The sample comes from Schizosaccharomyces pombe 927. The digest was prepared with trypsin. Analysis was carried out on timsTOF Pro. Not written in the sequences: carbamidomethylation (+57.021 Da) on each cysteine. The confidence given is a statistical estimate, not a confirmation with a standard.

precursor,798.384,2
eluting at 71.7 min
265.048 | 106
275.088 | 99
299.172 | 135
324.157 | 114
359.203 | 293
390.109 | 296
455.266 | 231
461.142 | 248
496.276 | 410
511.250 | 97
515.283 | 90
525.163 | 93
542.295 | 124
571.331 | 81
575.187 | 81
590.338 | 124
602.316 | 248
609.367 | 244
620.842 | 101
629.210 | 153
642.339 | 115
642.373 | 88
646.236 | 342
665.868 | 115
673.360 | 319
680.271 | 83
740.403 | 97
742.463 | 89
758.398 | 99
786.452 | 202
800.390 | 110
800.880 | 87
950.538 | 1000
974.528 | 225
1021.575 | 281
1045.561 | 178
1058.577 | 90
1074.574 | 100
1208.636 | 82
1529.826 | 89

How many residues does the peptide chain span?
Peptide length = 14 residues.

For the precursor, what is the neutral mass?
M = (m/z − 1.00728) × 2 = 1594.753 Da.

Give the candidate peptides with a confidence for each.
NCDANAPLMIYVSK (confidence 99%)

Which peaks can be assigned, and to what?
390.109 -> b3, 455.266 -> internal-PLMI, 461.142 -> b4, 496.276 -> y4, 575.187 -> b5, 609.367 -> y5, 740.403 -> y6, 950.538 -> y8, 1021.575 -> y9

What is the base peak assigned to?
What appears at m/z 950.538 is y8, namely the last 8 residues (PLMIYVSK), charge 1+.

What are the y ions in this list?
y4, y5, y6, y8 and y9.

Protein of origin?
Elongation factor 2 (eft201, O14460), residues 371 to 384.

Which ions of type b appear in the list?
b3, b4 and b5.